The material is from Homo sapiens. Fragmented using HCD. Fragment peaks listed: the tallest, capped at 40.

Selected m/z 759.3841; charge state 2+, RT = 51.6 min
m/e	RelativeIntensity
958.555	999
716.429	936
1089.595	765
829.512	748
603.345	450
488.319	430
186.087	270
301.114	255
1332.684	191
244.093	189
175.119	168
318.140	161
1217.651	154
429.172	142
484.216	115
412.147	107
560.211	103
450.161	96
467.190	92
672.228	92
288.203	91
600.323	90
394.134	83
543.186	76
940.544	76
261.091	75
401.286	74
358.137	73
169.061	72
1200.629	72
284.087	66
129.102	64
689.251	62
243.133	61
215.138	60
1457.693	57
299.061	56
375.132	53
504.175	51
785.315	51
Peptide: ANDQMEILDSLIR (confident)
Modified residues: none
Theoretical neutral mass: 1516.7555 Da
Precursor mass error: -1.2 ppm
Species: Homo sapiens
Residues whose order the peaks leave open: A1-N2
Interpreted peaks:
ion	m/z
y1 +R	175.119
y2 +I	288.203
y3 +L	401.286
y4 +S	488.319
y5 +D	603.345
y6 +L	716.429
y7 +I	829.512
y8 +E	958.555
y9 +M	1089.595
y10 +Q	1217.651
y11 +D	1332.684
b2 +AN	186.087
b3 +D	301.114
b4 +Q	429.172
b5 +M	560.211
b6 +E	689.251
y8-H2O	940.544
y10-NH3	1200.629
y10-H2O²⁺	600.323
b2-NH3	169.061
b3-NH3	284.087
b4-NH3	412.147
b5-NH3	543.186
b6-NH3	672.228
b7-NH3	785.315
internal EI-CO	215.138
internal EI	243.133
internal DQ	244.093
internal ME	261.091
internal NDQ	358.137
internal DQM	375.132
internal DQME	504.175